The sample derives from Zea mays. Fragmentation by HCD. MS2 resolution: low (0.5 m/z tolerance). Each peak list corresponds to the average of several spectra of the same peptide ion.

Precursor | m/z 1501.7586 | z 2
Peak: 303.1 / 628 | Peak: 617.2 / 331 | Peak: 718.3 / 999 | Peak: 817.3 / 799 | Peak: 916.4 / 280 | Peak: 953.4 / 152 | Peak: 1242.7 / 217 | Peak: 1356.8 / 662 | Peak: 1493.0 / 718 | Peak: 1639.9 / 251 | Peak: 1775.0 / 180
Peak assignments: y3 +GAR = 303.1, y6 +NAE = 617.2, y7 +T = 718.3, y8 +V = 817.3, y9 +V = 916.4, y12 +KPT = 1242.7, y14 +GG = 1356.8, y18 = 1775.0, b10-H2O = 953.4, prec-H2O(2+) = 1493.0
Candidates: {"VVGIDLGTTN(+0.98)SAVAAM(+15.99)EGGKPTVVTNAEGAR": 0.90}
Mods: deamidation on N10 and oxidation on M16
Theoretical neutral mass: 3001.5026 Da
Intensity explained: 95%
Bonds covered: 8 of 30
Residues the ladder does not order: V1-V13, A14-E17, K20-T22, N26-E28, G29-R31